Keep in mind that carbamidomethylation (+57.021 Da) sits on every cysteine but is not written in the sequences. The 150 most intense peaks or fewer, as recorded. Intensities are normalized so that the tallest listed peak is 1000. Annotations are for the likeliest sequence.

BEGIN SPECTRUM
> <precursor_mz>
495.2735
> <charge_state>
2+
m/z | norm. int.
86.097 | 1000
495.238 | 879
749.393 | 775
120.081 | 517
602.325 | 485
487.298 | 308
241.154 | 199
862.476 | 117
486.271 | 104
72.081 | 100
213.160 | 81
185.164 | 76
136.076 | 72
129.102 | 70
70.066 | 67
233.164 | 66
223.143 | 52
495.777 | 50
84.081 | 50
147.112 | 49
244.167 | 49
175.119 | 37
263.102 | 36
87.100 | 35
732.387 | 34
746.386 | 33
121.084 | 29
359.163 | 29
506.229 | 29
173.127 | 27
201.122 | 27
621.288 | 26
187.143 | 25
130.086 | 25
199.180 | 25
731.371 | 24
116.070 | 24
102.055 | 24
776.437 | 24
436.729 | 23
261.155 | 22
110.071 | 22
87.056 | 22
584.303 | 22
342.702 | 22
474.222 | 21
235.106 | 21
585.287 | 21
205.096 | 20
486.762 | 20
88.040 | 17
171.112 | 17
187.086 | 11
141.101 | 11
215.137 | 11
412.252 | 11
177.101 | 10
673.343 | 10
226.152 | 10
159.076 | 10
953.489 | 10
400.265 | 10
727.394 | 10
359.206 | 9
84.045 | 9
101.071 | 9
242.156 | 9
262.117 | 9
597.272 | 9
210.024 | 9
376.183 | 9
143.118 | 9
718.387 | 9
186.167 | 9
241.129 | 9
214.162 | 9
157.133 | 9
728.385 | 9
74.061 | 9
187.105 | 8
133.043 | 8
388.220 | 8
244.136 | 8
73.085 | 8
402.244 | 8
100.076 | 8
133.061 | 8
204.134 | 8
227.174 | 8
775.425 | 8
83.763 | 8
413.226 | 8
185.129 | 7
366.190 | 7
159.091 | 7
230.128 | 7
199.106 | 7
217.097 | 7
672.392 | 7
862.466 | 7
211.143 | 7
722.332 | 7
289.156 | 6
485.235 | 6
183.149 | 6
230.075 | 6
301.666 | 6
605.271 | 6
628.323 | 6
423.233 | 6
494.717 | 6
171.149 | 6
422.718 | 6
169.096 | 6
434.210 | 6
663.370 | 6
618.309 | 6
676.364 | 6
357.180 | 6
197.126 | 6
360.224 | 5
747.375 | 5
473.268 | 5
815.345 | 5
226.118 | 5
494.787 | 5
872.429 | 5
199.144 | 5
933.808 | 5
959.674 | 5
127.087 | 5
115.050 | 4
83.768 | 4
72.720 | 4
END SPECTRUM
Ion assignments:
86.097: imm(L/I)
749.393: y6
120.081: imm(F)
602.325: y5
487.298: y4
241.154: b2
862.476: y7
486.271: p-H2O 2+
72.081: imm(V)
213.160: a2
129.102: y1-H2O
70.066: imm(P)
223.143: b2-H2O
84.081: imm(K-NH3)
147.112: y1
244.167: y2
263.102: internal FD
87.100: imm(L/I) M+1
746.386: b6
121.084: imm(F) M+1
130.086: y1-NH3
235.106: internal FD-CO
486.762: p-NH3 2+
88.040: imm(D)
226.152: y2-H2O
400.265: y3
242.156: b2 M+1
376.183: internal LFD
718.387: a6
214.162: a2 M+1
388.220: b3
73.085: imm(V) M+1
100.076: a1
485.235: b4-H2O
301.666: y5 2+
423.233: y7-NH3 2+
360.224: a3
Hits:
* [+27.9949]-VLFDSRPK | high
Molecular formula: C45H72N12O13 | Monoisotopic mass: 988.5342 Da | Precursor error: -1.8 ppm | Share of listed intensity explained: 66% | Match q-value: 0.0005 | Precursor neutral mass: 988.532 Da | Stretches of unproven order: none

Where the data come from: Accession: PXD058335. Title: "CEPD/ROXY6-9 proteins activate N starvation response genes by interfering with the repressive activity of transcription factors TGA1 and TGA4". organism=Arabidopsis thaliana. Protease used: trypsin. Spectra were acquired on Q Exactive HF. The software merged each recognised isotope cluster into one peak at charge 1.